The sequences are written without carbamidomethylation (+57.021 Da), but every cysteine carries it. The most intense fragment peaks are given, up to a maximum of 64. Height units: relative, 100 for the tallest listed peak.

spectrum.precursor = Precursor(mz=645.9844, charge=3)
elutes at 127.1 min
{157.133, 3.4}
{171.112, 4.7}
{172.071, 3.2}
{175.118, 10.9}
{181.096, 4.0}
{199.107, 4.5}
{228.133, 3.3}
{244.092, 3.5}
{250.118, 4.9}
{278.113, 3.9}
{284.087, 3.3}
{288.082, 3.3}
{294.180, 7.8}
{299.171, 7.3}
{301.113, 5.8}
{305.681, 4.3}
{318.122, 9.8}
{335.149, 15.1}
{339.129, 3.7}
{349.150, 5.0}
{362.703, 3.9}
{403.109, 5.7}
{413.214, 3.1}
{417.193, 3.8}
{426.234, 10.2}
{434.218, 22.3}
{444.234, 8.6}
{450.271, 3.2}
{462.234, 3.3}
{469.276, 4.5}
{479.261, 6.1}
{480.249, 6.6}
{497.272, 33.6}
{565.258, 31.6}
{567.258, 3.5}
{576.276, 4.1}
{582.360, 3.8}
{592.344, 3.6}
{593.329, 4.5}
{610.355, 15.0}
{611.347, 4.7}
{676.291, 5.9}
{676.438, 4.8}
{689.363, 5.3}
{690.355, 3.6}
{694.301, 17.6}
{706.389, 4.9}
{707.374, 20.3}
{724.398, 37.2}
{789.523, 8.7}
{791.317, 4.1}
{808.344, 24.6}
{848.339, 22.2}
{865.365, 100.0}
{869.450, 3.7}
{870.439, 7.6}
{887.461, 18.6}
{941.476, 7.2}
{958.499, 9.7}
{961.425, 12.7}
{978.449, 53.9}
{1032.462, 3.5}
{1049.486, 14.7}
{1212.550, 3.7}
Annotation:
- 171.11: a2
- 172.07: int GN
- 175.12: y1
- 181.10: b2-H2O
- 199.11: b2
- 228.13: int IN
- 244.09: int NE
- 250.12: int NY-CO
- 278.11: int NY
- 294.18: b3-H2O
- 299.17: int INA
- 301.11: int GNE
- 318.12: y2-NH3
- 335.15: y2
- 349.15: int NYA
- 413.21: int NAIN
- 417.19: y3-NH3
- 426.23: b4
- 434.22: y3
- 462.23: int AINY
- 469.28: a5
- 479.26: b5-H2O
- 480.25: b5-NH3
- 497.27: b5
- 565.26: y4
- 582.36: a6
- 592.34: b6-H2O
- 593.33: b6-NH3
- 610.36: b6
- 676.29: y5-H2O
- 694.30: y5
- 706.39: b7-H2O
- 707.37: b7-NH3
- 724.40: b7
- 791.32: y6-NH3
- 808.34: y6
- 848.34: y7-NH3
- 865.37: y7
- 869.45: b8-H2O
- 870.44: b8-NH3
- 887.46: b8
- 941.48: b9-NH3
- 958.50: b9
- 961.43: y8-NH3
- 978.45: y8
- 1032.46: y9-NH3
- 1049.49: y9
- 1212.55: y10
Possible identities:
* PTINAINYALGNEMVCR (almost certain)
PTMs: only the fixed ones
Monoisotopic mass: 1934.9343 Da
Source protein: RPE-retinal G protein-coupled receptor (RGR, P47804)
Position in protein: 258-274
Taxon: Homo sapiens
Measured neutral mass: 1934.931 Da

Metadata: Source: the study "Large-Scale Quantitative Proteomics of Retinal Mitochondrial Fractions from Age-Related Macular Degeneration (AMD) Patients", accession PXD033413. The specimen is from Homo sapiens. The sample: material: retinal pigment epithelium, organelle-enriched fraction; clinical group: early AMD (Minnesota Grading System stage 2). Cleaved with trypsin. Data were collected on Orbitrap Fusion Lumos.